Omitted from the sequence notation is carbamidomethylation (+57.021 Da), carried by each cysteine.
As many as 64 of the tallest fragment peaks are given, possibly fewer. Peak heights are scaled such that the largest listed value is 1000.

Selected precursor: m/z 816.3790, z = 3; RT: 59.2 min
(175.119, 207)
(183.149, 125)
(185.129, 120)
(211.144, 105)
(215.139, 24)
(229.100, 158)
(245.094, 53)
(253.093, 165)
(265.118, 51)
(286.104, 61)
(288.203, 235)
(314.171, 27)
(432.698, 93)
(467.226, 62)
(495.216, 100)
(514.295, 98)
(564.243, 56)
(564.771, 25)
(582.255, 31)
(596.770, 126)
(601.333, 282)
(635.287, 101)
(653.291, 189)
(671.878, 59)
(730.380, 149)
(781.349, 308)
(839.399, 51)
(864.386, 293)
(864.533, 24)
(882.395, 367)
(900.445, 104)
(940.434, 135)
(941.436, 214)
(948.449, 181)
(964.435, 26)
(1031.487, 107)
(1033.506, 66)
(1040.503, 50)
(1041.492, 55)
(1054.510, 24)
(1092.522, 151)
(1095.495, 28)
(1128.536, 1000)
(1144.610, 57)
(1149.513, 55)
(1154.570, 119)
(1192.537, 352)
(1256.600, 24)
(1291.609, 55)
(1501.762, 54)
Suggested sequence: HDLESAQTPLYPM(ox)MSESPELR [medium, 80%]; alternatively HDLESAQTPLYPMM(ox)SESPELR [very low, 15%]
Precursor neutral mass: 2446.115 Da
Peaks accounted for (first sequence):
(175.119, 207) <y1+>
(183.149, 125) <internal-PL-CO>
(185.129, 120) <n/a>
(211.144, 105) <internal-PL>
(215.139, 24) <n/a>
(229.100, 158) <n/a>
(245.094, 53) <internal-PM(ox)>
(253.093, 165) <b2+>
(265.118, 51) <n/a>
(286.104, 61) <n/a>
(288.203, 235) <y2+>
(314.171, 27) <n/a>
(432.698, 93) <b8-H2O++>
(467.226, 62) <a4+>
(495.216, 100) <b4+>
(514.295, 98) <y4+>
(564.243, 56) <b5-H2O+>
(564.771, 25) <y10-CH4SO++>
(582.255, 31) <b5+>
(596.770, 126) <y10++>
(601.333, 282) <y5+>
(635.287, 101) <b6-H2O+>
(653.291, 189) <b6+>
(671.878, 59) <n/a>
(730.380, 149) <y6+>
(781.349, 308) <b7+>
(839.399, 51) <n/a>
(864.386, 293) <b8-H2O+>
(864.533, 24) <n/a>
(882.395, 367) <b8+>
(900.445, 104) <n/a>
(940.434, 135) <n/a>
(941.436, 214) <n/a>
(948.449, 181) <y8+>
(964.435, 26) <n/a>
(1031.487, 107) <y9-CH4SO+>
(1033.506, 66) <n/a>
(1040.503, 50) <n/a>
(1041.492, 55) <y18++>
(1054.510, 24) <n/a>
(1092.522, 151) <b10+>
(1095.495, 28) <y9+>
(1128.536, 1000) <y10-CH4SO+>
(1144.610, 57) <n/a>
(1149.513, 55) <n/a>
(1154.570, 119) <n/a>
(1192.537, 352) <y10+>
(1256.600, 24) <n/a>
(1291.609, 55) <y11-CH4SO+>
(1501.762, 54) <n/a>

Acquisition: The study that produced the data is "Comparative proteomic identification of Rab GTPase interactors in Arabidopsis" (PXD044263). Species sampled: Arabidopsis thaliana. For digestion, trypsin was used. These spectra were measured on Q Exactive.